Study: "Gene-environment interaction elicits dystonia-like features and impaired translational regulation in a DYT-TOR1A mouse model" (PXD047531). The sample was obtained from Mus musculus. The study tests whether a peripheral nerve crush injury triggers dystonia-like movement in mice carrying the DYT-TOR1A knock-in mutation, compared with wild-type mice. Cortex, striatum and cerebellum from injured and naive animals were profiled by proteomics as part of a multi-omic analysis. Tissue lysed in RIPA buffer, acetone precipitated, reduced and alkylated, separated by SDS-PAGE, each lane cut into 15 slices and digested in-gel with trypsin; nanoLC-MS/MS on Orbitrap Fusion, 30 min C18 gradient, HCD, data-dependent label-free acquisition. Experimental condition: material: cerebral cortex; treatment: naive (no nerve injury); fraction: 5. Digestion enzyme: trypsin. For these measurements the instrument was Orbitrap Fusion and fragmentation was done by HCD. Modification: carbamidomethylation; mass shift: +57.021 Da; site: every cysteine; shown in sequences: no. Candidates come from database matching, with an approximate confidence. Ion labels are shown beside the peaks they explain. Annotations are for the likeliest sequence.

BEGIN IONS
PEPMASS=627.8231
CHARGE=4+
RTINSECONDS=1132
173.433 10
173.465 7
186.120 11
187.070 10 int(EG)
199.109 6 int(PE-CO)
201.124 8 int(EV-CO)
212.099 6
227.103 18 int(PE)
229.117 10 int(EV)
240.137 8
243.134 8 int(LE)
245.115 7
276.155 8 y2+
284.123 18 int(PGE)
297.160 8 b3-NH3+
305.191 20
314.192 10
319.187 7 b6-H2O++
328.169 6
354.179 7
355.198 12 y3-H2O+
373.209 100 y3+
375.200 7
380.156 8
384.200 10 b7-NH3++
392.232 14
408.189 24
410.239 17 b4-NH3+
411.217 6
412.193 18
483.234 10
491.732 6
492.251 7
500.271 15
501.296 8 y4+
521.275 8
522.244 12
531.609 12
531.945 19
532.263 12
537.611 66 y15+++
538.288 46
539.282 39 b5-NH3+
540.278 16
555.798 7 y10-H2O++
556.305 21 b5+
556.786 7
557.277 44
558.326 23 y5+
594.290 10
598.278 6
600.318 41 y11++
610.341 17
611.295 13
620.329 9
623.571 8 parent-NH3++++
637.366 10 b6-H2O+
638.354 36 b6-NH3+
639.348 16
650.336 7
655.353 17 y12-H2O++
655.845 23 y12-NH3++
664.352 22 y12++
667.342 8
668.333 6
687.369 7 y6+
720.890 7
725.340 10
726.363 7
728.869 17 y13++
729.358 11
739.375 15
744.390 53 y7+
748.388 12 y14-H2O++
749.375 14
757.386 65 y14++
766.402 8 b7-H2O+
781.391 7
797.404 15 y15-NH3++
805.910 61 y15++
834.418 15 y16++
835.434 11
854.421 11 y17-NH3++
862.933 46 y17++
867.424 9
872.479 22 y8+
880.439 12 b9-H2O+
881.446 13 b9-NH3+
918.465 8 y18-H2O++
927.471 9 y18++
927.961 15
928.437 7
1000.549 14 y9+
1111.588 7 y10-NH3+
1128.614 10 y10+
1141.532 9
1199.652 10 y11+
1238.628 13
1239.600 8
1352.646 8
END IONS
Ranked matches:
#1 QGKLEVEGGPGEQAQQKGEGKPEK 99%
Formula: C105H174N32O39; Calculated monoisotopic mass: 2507.2616 Da; Mass error: +0.7 ppm; Intensity explained: 61%; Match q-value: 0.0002; From protein: Transcription elongation factor A protein-like 5 (Tceal5, Q8CCT4); Residues: 44-67; Observed mass: 2507.263 Da; Order not fixed by the main ion series: Q1-E5, E23-K24